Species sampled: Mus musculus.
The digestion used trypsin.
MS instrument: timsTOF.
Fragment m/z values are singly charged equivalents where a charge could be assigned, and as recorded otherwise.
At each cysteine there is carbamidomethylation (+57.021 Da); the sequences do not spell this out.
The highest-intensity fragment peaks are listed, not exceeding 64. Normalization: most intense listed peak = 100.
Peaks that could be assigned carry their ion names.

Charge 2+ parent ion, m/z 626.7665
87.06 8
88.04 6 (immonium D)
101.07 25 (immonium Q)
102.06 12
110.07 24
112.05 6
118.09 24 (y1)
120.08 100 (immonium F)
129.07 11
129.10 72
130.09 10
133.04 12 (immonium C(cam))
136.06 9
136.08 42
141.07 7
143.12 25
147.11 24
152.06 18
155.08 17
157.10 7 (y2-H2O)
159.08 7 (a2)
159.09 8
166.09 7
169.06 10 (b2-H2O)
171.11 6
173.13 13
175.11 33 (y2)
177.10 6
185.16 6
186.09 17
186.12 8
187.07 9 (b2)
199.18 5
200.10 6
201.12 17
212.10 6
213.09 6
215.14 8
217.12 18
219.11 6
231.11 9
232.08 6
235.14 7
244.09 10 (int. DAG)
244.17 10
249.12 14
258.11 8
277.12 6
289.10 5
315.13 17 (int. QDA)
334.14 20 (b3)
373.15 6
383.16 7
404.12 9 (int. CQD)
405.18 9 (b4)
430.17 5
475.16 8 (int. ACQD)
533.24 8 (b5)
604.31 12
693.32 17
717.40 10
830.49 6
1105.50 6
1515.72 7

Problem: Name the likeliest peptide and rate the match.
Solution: ADFAQACQDAGV
Estimated probability: 0.99
Alternative assignments: none found

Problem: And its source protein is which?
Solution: Pyruvate carboxylase, mitochondrial (Pc, Q05920), residues 125 to 136; number of other genes with the same peptide: 1.